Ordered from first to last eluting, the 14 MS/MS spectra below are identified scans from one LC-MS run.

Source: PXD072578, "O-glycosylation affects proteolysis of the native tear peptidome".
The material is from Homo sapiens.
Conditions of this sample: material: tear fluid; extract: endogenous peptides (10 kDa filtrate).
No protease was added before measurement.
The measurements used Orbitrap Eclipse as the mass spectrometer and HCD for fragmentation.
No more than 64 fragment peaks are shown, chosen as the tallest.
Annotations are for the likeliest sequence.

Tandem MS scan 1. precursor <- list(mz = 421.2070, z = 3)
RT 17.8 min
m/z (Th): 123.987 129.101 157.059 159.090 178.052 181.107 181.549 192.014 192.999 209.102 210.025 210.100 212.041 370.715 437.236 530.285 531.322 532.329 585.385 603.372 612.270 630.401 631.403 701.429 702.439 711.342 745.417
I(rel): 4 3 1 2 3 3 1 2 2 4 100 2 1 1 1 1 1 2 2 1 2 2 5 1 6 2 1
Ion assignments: 159.090 [imm(W)] | 437.236 [y7++] | 530.285 [y8++] | 585.385 [y5] | 745.417 [y6]
Shortlist:
  SDWQC(cam)PGKKR [0.90]
Calculated mass: 1260.6033 Da
Matched intensity: 5%
Observed mass: 1260.599 Da

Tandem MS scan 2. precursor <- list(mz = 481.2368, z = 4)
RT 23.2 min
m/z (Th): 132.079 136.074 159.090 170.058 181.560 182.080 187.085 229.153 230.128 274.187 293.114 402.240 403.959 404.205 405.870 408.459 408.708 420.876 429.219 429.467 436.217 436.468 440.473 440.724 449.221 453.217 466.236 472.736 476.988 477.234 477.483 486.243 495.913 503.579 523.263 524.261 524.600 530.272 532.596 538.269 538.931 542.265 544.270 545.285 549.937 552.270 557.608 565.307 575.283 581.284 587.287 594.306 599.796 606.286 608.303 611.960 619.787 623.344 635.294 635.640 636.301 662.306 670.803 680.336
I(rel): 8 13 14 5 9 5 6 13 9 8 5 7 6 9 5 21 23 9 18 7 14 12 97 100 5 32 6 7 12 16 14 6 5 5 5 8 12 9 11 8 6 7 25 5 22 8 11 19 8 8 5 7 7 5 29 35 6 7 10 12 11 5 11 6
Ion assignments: 136.074 [imm(Y)] | 159.090 [imm(W)] | 182.080 [y1] | 230.128 [a2] | 293.114 [y2-NH3] | 449.221 [y3-NH3] | 453.217 [b10+++] | 466.236 [y3] | 476.988 [prec-NH3++++] | 477.234 [prec-NH3++++ iso1] | 477.483 [prec-NH3++++ iso2] | 486.243 [b11+++] | 503.579 [y11+++] | 538.269 [b12+++] | 565.307 [y4] | 619.787 [y9++] | 670.803 [b10-NH3++] | 680.336 [y5]
Shortlist:
  AWRNRC(cam)QNRDVRQY [0.99]
Calculated mass: 1920.9238 Da
Matched intensity: 23%
Observed mass: 1920.918 Da

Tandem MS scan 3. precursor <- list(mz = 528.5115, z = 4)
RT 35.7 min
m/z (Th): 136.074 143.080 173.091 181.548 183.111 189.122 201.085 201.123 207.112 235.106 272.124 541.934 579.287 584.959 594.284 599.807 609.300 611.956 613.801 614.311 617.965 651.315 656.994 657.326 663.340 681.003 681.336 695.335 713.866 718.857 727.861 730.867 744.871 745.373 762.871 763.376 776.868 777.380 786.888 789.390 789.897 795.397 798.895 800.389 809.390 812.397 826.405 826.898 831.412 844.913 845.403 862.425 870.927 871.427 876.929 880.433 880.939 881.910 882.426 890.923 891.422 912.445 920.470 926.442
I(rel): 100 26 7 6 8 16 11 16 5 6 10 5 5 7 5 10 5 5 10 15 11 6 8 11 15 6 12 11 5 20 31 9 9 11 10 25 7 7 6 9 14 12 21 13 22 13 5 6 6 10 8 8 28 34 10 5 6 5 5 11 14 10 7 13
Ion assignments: 136.074 [imm(Y)] | 143.080 [b2] | 189.122 [y2] | 272.124 [b3] | 656.994 [y16+++] | 657.326 [y16+++ iso1] | 789.390 [y13++] | 789.897 [b14-H2O++] | 798.895 [b14++] | 862.425 [y14-NH3++] | 870.927 [y14++] | 871.427 [b15-H2O++] | 880.433 [b15++] | 880.939 [b15++ iso1] | 920.470 [y15++]
Shortlist:
  AAEVYGTERQPRTHYYAV [0.90]
Calculated mass: 2110.0232 Da
Matched intensity: 39%
Observed mass: 2110.017 Da

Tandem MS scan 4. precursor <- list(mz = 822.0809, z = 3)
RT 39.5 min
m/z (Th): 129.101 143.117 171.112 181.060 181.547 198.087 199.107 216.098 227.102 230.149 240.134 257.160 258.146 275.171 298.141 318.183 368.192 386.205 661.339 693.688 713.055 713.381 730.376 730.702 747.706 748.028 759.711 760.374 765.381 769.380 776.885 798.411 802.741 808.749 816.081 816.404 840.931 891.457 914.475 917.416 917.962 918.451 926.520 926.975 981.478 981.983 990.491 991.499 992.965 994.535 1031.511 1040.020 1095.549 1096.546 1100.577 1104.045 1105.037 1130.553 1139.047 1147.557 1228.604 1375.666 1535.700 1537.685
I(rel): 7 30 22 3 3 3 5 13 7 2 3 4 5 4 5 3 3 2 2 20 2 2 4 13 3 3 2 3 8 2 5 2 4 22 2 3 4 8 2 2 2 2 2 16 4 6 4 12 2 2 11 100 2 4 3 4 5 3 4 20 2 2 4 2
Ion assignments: 143.117 [a2] | 171.112 [b2] | 198.087 [int. SQ-H2O] | 199.107 [int. PE-CO] | 216.098 [int. SQ] | 227.102 [int. PE] | 230.149 [a3] | 240.134 [b3-H2O] | 258.146 [b3] | 298.141 [int. PEA] | 368.192 [b4-H2O] | 386.205 [b4] | 765.381 [y18+++] | 776.885 [y11++] | 816.081 [prec-H2O+++] | 816.404 [prec-NH3+++] | 840.931 [y12++] | 891.457 [y13++] | 917.962 [y14-H2O++] | 918.451 [y14-NH3++] | 926.975 [y14++] | 991.499 [y15++] | 1031.511 [y16-NH3++] | 1040.020 [y16++] | 1095.549 [y17-NH3++] | 1100.577 [y8-NH3] | 1104.045 [y17++] | 1139.047 [y18-NH3++] | 1147.557 [y18++]
Shortlist:
  AVSQPEATKC(cam)FQWQRNMRKV [0.90]
Calculated mass: 2463.2264 Da
Matched intensity: 67%
Observed mass: 2463.221 Da

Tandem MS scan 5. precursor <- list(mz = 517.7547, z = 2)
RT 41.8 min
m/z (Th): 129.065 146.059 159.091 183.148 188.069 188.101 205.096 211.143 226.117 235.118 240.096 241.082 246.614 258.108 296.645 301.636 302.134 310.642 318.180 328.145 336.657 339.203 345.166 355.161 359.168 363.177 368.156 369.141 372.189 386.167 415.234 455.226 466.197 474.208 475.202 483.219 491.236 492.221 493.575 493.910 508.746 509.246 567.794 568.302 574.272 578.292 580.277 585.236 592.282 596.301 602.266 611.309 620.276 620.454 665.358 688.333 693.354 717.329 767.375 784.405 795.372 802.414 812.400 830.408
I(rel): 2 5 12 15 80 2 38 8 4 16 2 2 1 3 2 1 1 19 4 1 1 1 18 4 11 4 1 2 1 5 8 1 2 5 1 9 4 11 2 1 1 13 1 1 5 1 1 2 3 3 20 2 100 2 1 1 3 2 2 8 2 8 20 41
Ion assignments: 159.091 [imm(W)] | 183.148 [int. PL-CO] | 205.096 [y1] | 211.143 [int. PL] | 226.117 [int. PQ] | 235.118 [b2] | 240.096 [int. QE-H2O] | 246.614 [b4++] | 258.108 [int. QE] | 301.636 [b5-H2O++] | 310.642 [b5++] | 318.180 [y2] | 339.203 [int. QPL] | 345.166 [b3-H2O] | 355.161 [int. PQE] | 359.168 [b6++] | 363.177 [b3] | 368.156 [int. QEQ-H2O] | 386.167 [int. QEQ] | 415.234 [y3] | 474.208 [b4-H2O] | 483.219 [int. PQEQ] | 492.221 [b4] | 508.746 [prec-H2O++] | 509.246 [prec-NH3++] | 592.282 [a5] | 602.266 [b5-H2O] | 620.276 [b5] | 693.354 [int. PQEQPL] | 717.329 [b6] | 802.414 [a7] | 812.400 [b7-H2O] | 830.408 [b7]
Shortlist:
  HPQEQPLW [0.90]
Calculated mass: 1033.4981 Da
Matched intensity: 74%
Observed mass: 1033.495 Da

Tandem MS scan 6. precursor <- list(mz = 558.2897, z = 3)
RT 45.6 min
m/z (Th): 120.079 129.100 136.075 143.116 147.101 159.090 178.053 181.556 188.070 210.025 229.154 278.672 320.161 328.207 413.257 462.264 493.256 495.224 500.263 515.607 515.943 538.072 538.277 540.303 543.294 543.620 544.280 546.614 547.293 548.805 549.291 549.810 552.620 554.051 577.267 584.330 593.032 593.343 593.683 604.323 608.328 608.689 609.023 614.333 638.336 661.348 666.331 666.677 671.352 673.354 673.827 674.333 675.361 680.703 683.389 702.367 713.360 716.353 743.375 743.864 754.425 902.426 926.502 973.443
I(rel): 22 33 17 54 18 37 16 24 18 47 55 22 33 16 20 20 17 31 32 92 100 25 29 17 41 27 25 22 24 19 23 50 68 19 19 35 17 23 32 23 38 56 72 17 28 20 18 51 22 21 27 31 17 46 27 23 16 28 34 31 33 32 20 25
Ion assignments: 143.116 [a2] | 159.090 [imm(W)] | 548.805 [b9++] | 584.330 [b5] | 673.827 [y10++] | 674.333 [y10++ iso1] | 675.361 [b11-NH3++] | 683.389 [b6] | 754.425 [b7]
Shortlist:
  GIRAWVAWRNRC(cam)Q [0.90]
Calculated mass: 1671.8528 Da
Matched intensity: 14%
Observed mass: 1671.847 Da

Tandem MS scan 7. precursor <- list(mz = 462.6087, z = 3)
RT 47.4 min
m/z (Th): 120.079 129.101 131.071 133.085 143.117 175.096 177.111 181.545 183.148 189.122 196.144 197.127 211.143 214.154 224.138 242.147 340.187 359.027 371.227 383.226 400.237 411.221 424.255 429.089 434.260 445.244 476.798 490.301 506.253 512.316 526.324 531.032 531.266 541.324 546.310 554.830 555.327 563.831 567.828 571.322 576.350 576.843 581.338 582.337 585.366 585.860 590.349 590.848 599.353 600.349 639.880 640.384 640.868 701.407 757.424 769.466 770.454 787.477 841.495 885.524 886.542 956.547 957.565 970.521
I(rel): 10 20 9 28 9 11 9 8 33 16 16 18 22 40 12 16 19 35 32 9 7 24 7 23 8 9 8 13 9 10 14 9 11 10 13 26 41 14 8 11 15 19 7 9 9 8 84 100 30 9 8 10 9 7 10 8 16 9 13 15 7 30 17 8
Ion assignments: 120.079 [imm(F)] | 183.148 [int. PL-CO] | 189.122 [y2] | 211.143 [int. PL] | 214.154 [a2] | 224.138 [b2-H2O] | 242.147 [b2] | 340.187 [int. PLE] | 411.221 [int. APLE] | 424.255 [b4-NH3] | 434.260 [b8-NH3++] | 490.301 [b9-H2O++] | 554.830 [b10-H2O++] | 563.831 [b10++] | 571.322 [b5-NH3] | 590.349 [b11-H2O++] | 590.848 [b11-H2O++ iso1] | 599.353 [b11++] | 639.880 [b12-H2O++] | 640.384 [b12-H2O++ iso1] | 769.466 [b7-H2O] | 770.454 [b7-NH3] | 787.477 [b7]
Shortlist:
  QLAKFKAPLEAVA [0.90]
Calculated mass: 1384.8078 Da
Matched intensity: 49%
Observed mass: 1384.804 Da

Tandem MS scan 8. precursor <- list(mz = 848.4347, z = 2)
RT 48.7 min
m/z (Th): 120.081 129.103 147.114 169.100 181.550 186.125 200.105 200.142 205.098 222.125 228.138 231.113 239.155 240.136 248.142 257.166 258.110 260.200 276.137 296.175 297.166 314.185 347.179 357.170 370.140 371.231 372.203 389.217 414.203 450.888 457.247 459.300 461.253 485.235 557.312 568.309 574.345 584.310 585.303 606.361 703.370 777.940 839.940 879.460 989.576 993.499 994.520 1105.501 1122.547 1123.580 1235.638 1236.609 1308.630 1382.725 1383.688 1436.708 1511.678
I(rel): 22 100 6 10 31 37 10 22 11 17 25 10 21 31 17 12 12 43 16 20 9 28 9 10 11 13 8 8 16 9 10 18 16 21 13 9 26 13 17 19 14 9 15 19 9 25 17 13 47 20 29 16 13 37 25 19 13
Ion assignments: 120.081 [imm(F)] | 169.100 [b2-NH3] | 186.125 [b2] | 200.105 [int. AQ] | 248.142 [int. QF-CO] | 260.200 [y2] | 276.137 [int. QF] | 296.175 [b3-H2O] | 314.185 [b3] | 371.231 [y3-NH3] | 414.203 [int. IENG] | 459.300 [y4] | 461.253 [b4] | 557.312 [b5-NH3] | 574.345 [b5] | 606.361 [y5] | 703.370 [b6] | 839.940 [prec-NH3++] | 879.460 [y8] | 993.499 [y9] | 1105.501 [y10-NH3] | 1122.547 [y10] | 1235.638 [y11] | 1308.630 [b12] | 1382.725 [y12] | 1436.708 [b13]
Shortlist:
  GKQFIENGSEFAQKL [0.99]
Calculated mass: 1694.8628 Da
Matched intensity: 51%
Observed mass: 1694.855 Da

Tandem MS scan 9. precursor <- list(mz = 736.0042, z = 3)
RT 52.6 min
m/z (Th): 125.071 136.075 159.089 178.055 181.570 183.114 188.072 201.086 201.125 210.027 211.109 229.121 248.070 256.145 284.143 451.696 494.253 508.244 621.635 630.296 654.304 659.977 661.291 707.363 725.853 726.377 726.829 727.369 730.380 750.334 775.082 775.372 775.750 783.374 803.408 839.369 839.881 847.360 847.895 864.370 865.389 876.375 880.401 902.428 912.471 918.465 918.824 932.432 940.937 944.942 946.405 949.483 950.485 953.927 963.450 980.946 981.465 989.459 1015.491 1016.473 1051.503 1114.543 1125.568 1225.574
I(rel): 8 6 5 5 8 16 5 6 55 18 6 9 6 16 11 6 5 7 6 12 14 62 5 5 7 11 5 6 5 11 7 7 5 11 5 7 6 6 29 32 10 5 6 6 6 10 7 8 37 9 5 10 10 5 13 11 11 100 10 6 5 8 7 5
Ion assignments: 159.089 [imm(W)] | 201.086 [y2-H2O] | 201.125 [a2] | 211.109 [b2-H2O] | 229.121 [b2] | 284.143 [int. PW] | 494.253 [b4-H2O] | 659.977 [y16+++] | 725.853 [y12++] | 750.334 [y6] | 783.374 [y13++] | 839.369 [y14-NH3++] | 847.360 [y7-NH3] | 847.895 [y14++] | 864.370 [y7] | 932.432 [y15-NH3++] | 940.937 [y15++] | 946.405 [y8-NH3] | 963.450 [y8] | 980.946 [y16-NH3++] | 989.459 [y16++] | 1225.574 [b10-H2O]
Shortlist:
  EVPWEDRMSLVNSRC(cam)QEA [0.90]
Calculated mass: 2204.9943 Da
Matched intensity: 57%
Observed mass: 2204.991 Da

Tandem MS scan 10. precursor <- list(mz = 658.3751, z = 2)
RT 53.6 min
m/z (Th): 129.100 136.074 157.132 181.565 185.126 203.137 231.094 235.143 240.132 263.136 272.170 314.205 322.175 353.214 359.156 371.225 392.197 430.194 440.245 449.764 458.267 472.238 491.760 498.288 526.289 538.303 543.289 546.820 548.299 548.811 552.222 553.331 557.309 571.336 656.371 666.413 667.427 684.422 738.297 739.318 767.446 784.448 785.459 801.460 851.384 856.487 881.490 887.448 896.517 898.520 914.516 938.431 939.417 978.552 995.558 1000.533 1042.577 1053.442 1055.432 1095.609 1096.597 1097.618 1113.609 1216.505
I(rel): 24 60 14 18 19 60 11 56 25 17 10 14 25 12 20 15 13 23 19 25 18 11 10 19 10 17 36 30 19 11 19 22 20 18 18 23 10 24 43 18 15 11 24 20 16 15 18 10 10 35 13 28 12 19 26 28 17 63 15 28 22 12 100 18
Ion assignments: 185.126 [y2-H2O] | 203.137 [y2] | 240.132 [b2-H2O] | 314.205 [int. SIL] | 359.156 [int. TEQ] | 430.194 [int. TEQA] | 440.245 [b4-H2O] | 458.267 [b4] | 472.238 [int. LTEQ] | 548.299 [b10-H2O++] | 553.331 [b5-H2O] | 557.309 [b10++] | 571.336 [b5] | 666.413 [b6-H2O] | 684.422 [b6] | 785.459 [b7] | 896.517 [b8-H2O] | 914.516 [b8] | 1042.577 [b9] | 1095.609 [b10-H2O] | 1096.597 [b10-NH3] | 1113.609 [b10]
Shortlist:
  EKSILLTEQALA [0.98]
Calculated mass: 1314.7395 Da
Matched intensity: 38%
Observed mass: 1314.736 Da

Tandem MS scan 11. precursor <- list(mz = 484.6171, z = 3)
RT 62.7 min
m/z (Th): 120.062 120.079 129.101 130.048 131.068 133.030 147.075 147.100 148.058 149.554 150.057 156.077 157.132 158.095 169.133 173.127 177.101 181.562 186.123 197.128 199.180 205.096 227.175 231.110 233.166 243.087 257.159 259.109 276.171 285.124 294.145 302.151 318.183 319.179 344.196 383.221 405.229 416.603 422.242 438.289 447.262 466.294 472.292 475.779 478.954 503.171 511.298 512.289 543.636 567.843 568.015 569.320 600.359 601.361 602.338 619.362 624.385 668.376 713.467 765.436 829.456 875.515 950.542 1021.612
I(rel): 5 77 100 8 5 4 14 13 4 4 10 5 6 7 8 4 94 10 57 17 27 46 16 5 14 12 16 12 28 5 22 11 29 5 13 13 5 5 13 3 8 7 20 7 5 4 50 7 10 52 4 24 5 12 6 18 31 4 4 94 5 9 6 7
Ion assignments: 120.079 [imm(F)] | 130.048 [y1-NH3] | 147.075 [y1] | 169.133 [int. PV-CO] | 177.101 [a2] | 186.123 [int. GK] | 197.128 [int. PV] | 199.180 [int. LL-CO] | 205.096 [b2] | 227.175 [int. LL] | 276.171 [int. FK] | 294.145 [y2] | 318.183 [b3] | 344.196 [int. PVF] | 383.221 [y6++] | 422.242 [y3] | 447.262 [y7++] | 472.292 [int. KPVF] | 475.779 [y8++] | 478.954 [prec-NH3+++] | 511.298 [y9++] | 567.843 [y10++] | 569.320 [y4] | 619.362 [int. PVFKF] | 624.385 [y11++] | 668.376 [y5] | 765.436 [y6] | 950.542 [y8]
Shortlist:
  GFLLAGKPVFKFQ [0.99]
Calculated mass: 1450.8337 Da
Matched intensity: 70%
Observed mass: 1450.829 Da

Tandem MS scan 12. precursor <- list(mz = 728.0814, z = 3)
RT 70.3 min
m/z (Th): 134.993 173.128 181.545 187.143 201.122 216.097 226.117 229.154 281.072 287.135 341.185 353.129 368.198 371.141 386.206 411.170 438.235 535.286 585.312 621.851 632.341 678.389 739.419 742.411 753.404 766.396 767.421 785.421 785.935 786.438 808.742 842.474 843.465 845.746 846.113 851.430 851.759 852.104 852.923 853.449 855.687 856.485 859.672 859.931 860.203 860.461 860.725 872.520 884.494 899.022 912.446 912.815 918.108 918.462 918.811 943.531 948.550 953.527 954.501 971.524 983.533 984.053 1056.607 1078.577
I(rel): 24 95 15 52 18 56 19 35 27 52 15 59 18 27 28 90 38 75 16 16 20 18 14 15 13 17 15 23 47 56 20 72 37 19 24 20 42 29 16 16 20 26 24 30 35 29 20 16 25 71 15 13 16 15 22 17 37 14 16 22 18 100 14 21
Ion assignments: 216.097 [b2] | 287.135 [b3] | 368.198 [b4-H2O] | 386.206 [b4] | 621.851 [y10++] | 678.389 [y11++] | 739.419 [y6-NH3] | 742.411 [y12++] | 785.935 [y13++] | 786.438 [y13++ iso1] | 842.474 [y14++] | 899.022 [y15++] | 948.550 [y16++]
Shortlist:
  SQAVILSQLFPLESIRQPR [0.90]
Calculated mass: 2181.2270 Da
Matched intensity: 26%
Observed mass: 2181.222 Da

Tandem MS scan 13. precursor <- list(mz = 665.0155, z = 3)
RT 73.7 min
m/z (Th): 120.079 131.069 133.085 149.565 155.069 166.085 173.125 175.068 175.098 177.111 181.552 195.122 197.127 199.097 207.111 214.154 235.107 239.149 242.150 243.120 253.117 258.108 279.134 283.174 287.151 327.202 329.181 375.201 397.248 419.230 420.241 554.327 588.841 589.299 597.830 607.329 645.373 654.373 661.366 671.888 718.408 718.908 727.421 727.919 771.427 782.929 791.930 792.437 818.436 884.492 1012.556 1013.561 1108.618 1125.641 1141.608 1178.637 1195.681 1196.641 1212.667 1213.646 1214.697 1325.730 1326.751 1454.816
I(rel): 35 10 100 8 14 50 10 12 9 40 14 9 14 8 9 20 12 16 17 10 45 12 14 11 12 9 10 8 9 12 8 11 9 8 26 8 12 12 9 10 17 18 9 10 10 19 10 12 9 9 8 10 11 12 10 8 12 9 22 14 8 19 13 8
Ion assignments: 120.079 [imm(F)] | 166.085 [y1] | 214.154 [a2] | 235.107 [y2-H2O] | 242.150 [b2] | 253.117 [y2] | 329.181 [b3] | 597.830 [b11-H2O++] | 654.373 [b12-H2O++] | 718.408 [b13-H2O++] | 718.908 [b13-H2O++ iso1] | 727.421 [b13++] | 727.919 [b13++ iso1] | 782.929 [b14-H2O++] | 791.930 [b14++] | 792.437 [b14++ iso1] | 818.436 [b15-H2O++] | 1108.618 [b10-NH3] | 1125.641 [b10] | 1212.667 [b11]
Shortlist:
  QLSLPRFPSVSLQEASSF [0.90]
Calculated mass: 1992.0316 Da
Matched intensity: 39%
Observed mass: 1992.025 Da

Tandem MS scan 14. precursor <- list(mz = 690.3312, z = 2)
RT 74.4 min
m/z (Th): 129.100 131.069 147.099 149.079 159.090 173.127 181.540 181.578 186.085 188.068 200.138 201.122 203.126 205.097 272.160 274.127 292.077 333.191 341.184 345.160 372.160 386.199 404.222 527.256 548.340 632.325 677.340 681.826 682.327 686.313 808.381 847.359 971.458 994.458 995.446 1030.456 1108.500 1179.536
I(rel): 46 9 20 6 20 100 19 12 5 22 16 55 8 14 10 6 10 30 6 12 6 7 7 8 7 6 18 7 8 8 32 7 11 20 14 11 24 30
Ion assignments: 159.090 [imm(W)] | 173.127 [a2] | 186.085 [int. AN] | 200.138 [int. AK] | 201.122 [b2] | 205.097 [y1] | 272.160 [b3] | 292.077 [int. MC(cam)] | 333.191 [y2] | 345.160 [int. C(cam)LA] | 386.199 [b4] | 404.222 [y3] | 677.340 [y5] | 681.826 [prec-NH3++] | 682.327 [prec-NH3++ iso1] | 808.381 [y6] | 994.458 [y7] | 1030.456 [b9-NH3] | 1108.500 [y8] | 1179.536 [y9]
Shortlist:
  SLANWMC(cam)LAKW [0.99]
Calculated mass: 1378.6526 Da
Matched intensity: 66%
Observed mass: 1378.648 Da